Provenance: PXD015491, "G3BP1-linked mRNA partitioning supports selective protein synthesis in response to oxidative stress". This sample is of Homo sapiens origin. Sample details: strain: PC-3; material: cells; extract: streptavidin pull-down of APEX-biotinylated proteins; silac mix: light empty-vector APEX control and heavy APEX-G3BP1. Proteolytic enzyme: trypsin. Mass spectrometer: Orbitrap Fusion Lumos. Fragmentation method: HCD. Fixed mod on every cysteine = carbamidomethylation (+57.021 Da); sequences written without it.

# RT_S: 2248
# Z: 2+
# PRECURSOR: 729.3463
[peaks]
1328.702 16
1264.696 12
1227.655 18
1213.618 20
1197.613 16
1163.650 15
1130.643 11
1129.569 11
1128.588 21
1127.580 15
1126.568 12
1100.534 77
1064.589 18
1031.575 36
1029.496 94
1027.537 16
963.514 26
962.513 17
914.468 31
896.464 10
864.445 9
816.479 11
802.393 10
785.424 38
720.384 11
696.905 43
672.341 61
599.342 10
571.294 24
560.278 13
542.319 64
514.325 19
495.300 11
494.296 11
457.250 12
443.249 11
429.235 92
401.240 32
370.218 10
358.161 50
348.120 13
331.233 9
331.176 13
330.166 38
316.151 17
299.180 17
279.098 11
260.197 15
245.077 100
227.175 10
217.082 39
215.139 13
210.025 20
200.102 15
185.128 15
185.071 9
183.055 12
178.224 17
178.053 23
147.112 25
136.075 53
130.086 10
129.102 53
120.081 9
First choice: DELADEITNSASGK(+8.01), probability 0.99
Mods: a heavy SILAC label on K14; Elemental formula: C52[13C]6H96N14[15N]2O27; Matched intensity: 39%; Cleavages seen: 10 of 13; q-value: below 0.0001; Order not shown by the fragments: D1-E2, S12-K14
Fragment ions:
ion	m/z
y(3)+	299.18
y(4)+	370.22
y(5)+	457.25
y(6)+	571.29
y(7)+	672.34
y(8)+	785.42
y(9)+	914.47
y(10)+	1029.50
y(11)+	1100.53
y(12)+	1213.62
b(2)+	245.08
b(3)+	358.16
y(9)-H2O+	896.46
a(2)+	217.08
a(3)+	330.17